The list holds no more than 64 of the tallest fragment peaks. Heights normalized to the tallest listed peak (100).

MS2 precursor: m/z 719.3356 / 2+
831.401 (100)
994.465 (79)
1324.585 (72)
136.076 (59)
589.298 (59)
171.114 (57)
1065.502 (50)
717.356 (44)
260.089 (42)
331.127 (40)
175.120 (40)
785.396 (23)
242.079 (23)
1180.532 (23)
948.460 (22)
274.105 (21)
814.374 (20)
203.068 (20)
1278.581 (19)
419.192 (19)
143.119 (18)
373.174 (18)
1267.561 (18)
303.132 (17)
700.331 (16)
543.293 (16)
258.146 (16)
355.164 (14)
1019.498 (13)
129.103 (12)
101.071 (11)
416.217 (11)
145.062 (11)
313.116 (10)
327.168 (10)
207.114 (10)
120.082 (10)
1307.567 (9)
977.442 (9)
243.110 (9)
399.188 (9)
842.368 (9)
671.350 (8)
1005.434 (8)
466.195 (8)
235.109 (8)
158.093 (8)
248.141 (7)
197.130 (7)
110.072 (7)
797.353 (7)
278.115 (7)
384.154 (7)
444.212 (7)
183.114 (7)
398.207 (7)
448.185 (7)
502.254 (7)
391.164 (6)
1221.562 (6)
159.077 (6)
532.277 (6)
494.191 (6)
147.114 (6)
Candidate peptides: {"IGSDAYNQGLS(fo)ER": 0.90}
Formula: C59H92N18O24
Assigned peaks:
101.07	imm. Q
136.08	imm. Y
143.12	a2+
145.06	int. GS
158.09	y1-NH3+
171.11	b2+
175.12	y1+
203.07	int. SD
207.11	int. AY-CO
235.11	int. AY
242.08	int. GSD-H2O
243.11	int. NQ
258.15	b3+
260.09	int. GSD
274.11	int. SDA
278.12	int. YN
331.13	int. GSDA
355.16	b4-H2O+
373.17	b4+
416.22	a5+
419.19	y3+
444.21	b5+
532.28	y4+
589.30	y5+
700.33	y6-NH3+
717.36	y6+
814.37	y7-NH3+
831.40	y7+
977.44	y8-NH3+
994.47	y8+
1065.50	y9+
1180.53	y10+
1267.56	y11+
1307.57	y12-NH3+
1324.59	y12+

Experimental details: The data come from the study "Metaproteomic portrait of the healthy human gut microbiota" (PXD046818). Sample details: organism: human gut metagenome; material: feces; clinical group: healthy. The enzyme used for digestion was trypsin. MS2 spectra: HCD, acquired on orbitrap.